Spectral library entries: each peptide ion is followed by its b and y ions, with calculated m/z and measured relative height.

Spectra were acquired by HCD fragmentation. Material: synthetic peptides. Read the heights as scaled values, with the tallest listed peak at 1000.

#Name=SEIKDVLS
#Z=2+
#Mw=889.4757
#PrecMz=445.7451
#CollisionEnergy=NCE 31
       m/z  Rel. Int. annotation
   672.356       1000         b6
   106.050        690         y1
   573.288        690         b5
   217.082        610         b2
   219.134        140         y2
   674.408        120         y6
   330.166        110         b3
   561.324        110         y5
   458.261         70         b4
   785.440         40         b7

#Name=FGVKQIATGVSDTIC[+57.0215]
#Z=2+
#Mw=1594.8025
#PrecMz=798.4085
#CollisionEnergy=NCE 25
       m/z  Rel. Int. annotation
   652.846       1000    b13(2+)
   179.048        950         y1
  1001.578        617        b10
   292.133        517         y2
   673.403        467         b6
   744.440        433         b7
   845.488        317         b8
  1304.684        300        b13
   595.239        283         y5
  1417.769        250        b14
   602.322        233    b12(2+)
   709.388        217    b14(2+)
   852.377        217         y8
   923.414        200         y9
   751.329        167         y7
  1088.610        150        b11
  1203.637        133        b12
   501.293        117    b10(2+)
   902.509        117         b9
   393.180        100         y3
   560.319        100         b5
   544.809         83    b11(2+)
   508.207         67         y4
   432.261         50         b4
   205.097         33         b2
   304.166         33         b3
   451.758         33     b9(2+)
   694.308         33         y6
   696.364         33    y13(2+)
  1292.651         33        y12
   724.874         17    y14(2+)

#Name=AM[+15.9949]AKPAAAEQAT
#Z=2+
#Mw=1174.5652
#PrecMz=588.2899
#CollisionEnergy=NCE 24
       m/z  Rel. Int. annotation
   493.242       1000    b10(2+)
   528.761        650    b11(2+)
   857.419        240         b9
   429.213        220     b9(2+)
   985.477        160        b10
   728.376        150         b8
   191.103        130         y2
   657.339        100         b7
   219.080         80         b2
   479.254         80    y10(2+)
   319.161         70         y3
   290.117         60         b3
   120.066         40         y1
   418.212         40         b4
   586.302         40         b6
   758.368         40         y8
   957.500         40        y10
   364.692         30     b8(2+)
   448.204         30         y4
   515.265         30         b5
   519.241         20         y5
   886.463         10         y9
  1056.514         10        b11

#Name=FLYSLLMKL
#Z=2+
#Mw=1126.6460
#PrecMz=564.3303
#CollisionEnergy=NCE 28
       m/z  Rel. Int. annotation
   867.501       1000         y7
   261.160        360         b2
   704.438        240         y6
   260.197        140         y2
   980.585        130         y8
   391.237        100         y3
   504.321         80         y4
   617.405         70         y5
   737.423         40         b6
   424.223         30         b3
   132.102         20         y1
   434.254         20     y7(2+)
   511.255         20         b4
   624.339         20         b5

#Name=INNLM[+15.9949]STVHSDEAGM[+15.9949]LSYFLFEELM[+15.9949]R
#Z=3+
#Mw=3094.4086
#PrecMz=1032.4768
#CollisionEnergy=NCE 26
       m/z  Rel. Int. annotation
   840.392       1000         y6
  1100.544        900         y8
   953.476        880         y7
   816.853        690    b15(2+)
  1350.640        660        y10
   693.324        530         y5
  1263.608        520         y9
   564.281        330         y4
   228.134        310         b2
   342.177        290         b3
   873.395        270    b16(2+)
   743.336        230    b14(2+)
   435.238        210         y3
   175.119        120         y1
   916.911        120    b17(2+)
  1357.605        120        b12
  1428.642        120        b13
  1463.724        100        y11
  1485.664        100        b14
   455.261         80         b4
   602.297         80         b5
   322.154         70         y2